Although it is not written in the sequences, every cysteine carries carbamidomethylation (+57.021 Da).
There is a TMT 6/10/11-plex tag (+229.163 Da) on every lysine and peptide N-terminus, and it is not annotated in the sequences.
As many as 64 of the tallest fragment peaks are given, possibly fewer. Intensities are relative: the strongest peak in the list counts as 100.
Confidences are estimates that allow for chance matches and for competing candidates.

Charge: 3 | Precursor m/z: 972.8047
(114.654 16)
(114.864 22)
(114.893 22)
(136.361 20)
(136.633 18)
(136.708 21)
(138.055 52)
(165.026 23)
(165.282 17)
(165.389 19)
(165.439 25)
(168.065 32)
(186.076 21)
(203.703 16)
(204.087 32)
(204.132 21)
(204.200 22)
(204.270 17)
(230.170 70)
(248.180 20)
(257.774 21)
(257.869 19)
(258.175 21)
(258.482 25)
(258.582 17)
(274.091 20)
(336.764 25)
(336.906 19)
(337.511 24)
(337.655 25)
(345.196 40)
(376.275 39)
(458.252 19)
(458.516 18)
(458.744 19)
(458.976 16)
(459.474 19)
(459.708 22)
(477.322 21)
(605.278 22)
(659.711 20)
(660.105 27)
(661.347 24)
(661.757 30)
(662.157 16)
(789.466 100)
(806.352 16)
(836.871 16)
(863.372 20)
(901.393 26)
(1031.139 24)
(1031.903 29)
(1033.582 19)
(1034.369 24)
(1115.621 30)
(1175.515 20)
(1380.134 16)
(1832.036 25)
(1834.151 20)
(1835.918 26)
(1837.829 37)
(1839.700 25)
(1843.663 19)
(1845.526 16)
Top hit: DMESNGPSQPRDEEPQTPGSATK [strong, 90%]
Formula: C114[13C]8H196N32[15N]2O46S
Theoretical neutral mass: 2915.3973 Da
Precursor mass error: -1.7 ppm
Share of listed intensity explained: 27%
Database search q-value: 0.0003
From protein: Oxysterol-binding protein-related protein 5 (Osbpl5, Q9ER64)
Residues: 48-70
Measured neutral mass: 2915.392 Da
What each peak is: y1 = 376.275; y2 = 477.322; y6 = 789.466; y9 = 1115.621; b1 = 345.196; b3 = 605.278; b5 = 806.352; b6 = 863.372; b9 = 1175.515; b13^2+ = 836.871; b14^2+ = 901.393; cleaved tag = 230.170

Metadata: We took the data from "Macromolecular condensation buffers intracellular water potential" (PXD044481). The sample was sourced from Mus musculus. Recorded for this sample: material: primary lung fibroblasts; tmt channels: control, hypoosmotic, hyperosmotic, low temperature, high temperature (duplicates) mixed in one run. Cleaved with trypsin. Run on Q Exactive, fragmented with HCD.